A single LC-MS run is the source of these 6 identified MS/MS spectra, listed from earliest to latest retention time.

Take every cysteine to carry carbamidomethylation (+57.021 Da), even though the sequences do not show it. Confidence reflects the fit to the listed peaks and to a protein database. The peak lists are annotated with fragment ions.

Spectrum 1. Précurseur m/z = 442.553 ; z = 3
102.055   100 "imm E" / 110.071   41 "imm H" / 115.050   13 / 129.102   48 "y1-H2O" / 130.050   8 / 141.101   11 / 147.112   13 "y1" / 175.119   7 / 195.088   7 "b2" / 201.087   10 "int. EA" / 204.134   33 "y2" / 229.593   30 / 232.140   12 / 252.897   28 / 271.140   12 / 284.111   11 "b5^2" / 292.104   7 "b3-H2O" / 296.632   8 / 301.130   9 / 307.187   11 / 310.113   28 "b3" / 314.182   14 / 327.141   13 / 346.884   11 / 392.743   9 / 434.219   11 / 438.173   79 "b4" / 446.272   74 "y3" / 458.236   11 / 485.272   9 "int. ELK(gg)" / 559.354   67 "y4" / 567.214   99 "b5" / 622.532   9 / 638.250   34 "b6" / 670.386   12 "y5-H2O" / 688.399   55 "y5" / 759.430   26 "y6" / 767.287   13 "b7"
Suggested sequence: HGDQEAELK(gg)GK
Est. probability: 0.99
PTMs: a diglycine remnant of ubiquitin on K9 | Elemental formula: C54H88N18O21 | Theoretical neutral mass: 1324.6371 Da | Bond coverage: 9 of 10 | From protein: E3 ubiquitin-protein ligase RNF213 (Rnf213, E9Q555) | Taxon: Mus musculus | Precursor neutral mass: 1324.637 Da

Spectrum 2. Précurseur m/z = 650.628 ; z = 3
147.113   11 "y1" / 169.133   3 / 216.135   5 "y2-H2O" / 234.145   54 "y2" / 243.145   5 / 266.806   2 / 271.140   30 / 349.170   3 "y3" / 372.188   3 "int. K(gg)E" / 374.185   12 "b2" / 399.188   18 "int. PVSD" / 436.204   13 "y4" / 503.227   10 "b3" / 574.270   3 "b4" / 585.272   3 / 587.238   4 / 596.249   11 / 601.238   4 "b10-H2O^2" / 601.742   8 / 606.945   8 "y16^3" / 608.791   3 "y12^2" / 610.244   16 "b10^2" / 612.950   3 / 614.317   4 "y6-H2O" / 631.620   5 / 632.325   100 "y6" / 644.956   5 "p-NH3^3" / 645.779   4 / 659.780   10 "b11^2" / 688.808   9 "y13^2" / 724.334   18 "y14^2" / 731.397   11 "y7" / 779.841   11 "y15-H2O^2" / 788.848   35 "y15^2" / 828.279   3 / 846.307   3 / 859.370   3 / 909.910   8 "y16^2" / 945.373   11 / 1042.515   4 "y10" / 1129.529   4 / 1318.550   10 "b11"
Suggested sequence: MK(gg)EACSSSSHVPVSDSK
Est. probability: 0.99
PTMs: a diglycine remnant of ubiquitin on K2 | Elemental formula: C77H128N24O31S2 | Theoretical neutral mass: 1948.8619 Da | Bond coverage: 12 of 16 | From protein: Ras association domain-containing protein 4 (Rassf4, Q8CB96) | Taxon: Mus musculus | Precursor neutral mass: 1948.862 Da

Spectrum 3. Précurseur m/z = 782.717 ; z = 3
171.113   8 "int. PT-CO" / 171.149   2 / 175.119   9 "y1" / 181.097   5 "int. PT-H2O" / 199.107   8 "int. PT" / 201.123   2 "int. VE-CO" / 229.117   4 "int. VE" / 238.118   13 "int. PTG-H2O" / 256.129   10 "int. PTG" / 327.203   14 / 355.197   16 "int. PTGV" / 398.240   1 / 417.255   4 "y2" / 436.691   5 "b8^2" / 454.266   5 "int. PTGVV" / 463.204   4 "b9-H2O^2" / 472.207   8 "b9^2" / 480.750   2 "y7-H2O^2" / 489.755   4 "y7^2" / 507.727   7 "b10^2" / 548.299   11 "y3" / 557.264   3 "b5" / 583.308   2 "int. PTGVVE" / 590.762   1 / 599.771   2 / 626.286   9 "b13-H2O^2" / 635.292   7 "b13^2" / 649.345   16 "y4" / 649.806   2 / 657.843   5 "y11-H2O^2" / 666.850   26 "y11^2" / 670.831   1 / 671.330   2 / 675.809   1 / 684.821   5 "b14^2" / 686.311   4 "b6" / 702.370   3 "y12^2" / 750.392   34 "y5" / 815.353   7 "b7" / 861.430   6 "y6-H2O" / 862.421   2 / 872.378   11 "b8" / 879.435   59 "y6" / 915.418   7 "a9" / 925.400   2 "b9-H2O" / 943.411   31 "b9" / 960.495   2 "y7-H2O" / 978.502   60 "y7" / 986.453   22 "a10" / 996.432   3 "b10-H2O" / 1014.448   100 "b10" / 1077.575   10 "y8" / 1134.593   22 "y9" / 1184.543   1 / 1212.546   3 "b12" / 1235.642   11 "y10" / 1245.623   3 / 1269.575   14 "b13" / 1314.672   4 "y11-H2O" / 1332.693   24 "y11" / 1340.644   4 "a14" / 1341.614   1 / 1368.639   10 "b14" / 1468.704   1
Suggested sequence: GVRDEEEGAAPTGVVETTMK(gg)R
Est. probability: 0.99
PTMs: a diglycine remnant of ubiquitin on K20 | Elemental formula: C95H160N30O37S | Theoretical neutral mass: 2345.1281 Da | Bond coverage: 16 of 20 | Precursor neutral mass: 2345.129 Da

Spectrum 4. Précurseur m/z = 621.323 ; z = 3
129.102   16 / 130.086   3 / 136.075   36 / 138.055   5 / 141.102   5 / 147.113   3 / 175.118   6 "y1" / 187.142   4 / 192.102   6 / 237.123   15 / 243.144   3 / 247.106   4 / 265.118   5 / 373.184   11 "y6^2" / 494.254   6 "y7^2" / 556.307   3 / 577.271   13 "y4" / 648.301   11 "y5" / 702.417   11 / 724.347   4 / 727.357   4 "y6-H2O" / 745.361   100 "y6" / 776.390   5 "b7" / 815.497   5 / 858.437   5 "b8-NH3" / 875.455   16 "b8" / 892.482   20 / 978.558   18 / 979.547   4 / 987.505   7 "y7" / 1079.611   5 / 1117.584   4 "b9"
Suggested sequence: KFLEGNSVK(gg)PASWER
Est. probability: 0.90
PTMs: a diglycine remnant of ubiquitin on K9 | Elemental formula: C83H128N24O25 | Theoretical neutral mass: 1860.9482 Da | Bond coverage: 6 of 14 | From protein: Phosphoinositide 3-kinase adapter protein 1 (Pik3ap1, Q9EQ32) | Taxon: Mus musculus | Precursor neutral mass: 1860.947 Da

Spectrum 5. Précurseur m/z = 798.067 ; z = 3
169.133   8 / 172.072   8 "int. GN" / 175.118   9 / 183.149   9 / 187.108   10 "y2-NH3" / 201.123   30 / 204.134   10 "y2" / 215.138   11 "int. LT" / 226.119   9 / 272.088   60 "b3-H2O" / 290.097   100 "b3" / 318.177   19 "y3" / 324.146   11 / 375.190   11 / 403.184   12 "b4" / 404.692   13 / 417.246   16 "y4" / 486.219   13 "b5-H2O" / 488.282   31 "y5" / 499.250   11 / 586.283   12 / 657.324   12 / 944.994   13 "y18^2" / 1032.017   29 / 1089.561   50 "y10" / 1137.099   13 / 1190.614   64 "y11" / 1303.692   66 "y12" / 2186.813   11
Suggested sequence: SSDLTSDLGNVLTSSNAK(gg)AVNGK
Est. probability: 0.90
PTMs: a diglycine remnant of ubiquitin on K18 | Elemental formula: C97H166N30O40 | Theoretical neutral mass: 2391.1878 Da | Bond coverage: 10 of 22 | From protein: Acyl-CoA-binding domain-containing protein 5 (Acbd5, Q5XG73) | Taxon: Mus musculus | Precursor neutral mass: 2391.179 Da

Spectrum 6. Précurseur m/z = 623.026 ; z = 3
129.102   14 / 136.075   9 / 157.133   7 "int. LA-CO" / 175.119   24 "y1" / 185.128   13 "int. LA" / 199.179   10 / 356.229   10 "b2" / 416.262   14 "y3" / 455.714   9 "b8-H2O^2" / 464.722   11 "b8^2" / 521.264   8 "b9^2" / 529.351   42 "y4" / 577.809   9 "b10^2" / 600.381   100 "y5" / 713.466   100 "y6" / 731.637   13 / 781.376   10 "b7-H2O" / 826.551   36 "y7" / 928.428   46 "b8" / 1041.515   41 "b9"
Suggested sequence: LK(gg)DPSGSELLLAILQR
Est. probability: 0.99
PTMs: a diglycine remnant of ubiquitin on K2 | Elemental formula: C82H143N23O26 | Theoretical neutral mass: 1866.0575 Da | Bond coverage: 8 of 15 | From protein: Protein-lysine N-methyltransferase EEF2KMT (Eef2kmt, Q3UZW7) | Taxon: Mus musculus | Precursor neutral mass: 1866.056 Da

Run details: Material from Mus musculus was analysed. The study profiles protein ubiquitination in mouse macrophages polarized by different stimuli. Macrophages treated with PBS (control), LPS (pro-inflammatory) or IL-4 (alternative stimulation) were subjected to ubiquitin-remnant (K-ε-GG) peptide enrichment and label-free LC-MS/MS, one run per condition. Recorded for this sample: material: macrophages; treatment: lipopolysaccharide; extract: K-ε-GG ubiquitin remnant peptide enrichment. Digestion of the proteins employed trypsin. Acquisition details: instrument Q Exactive, fragmentation HCD.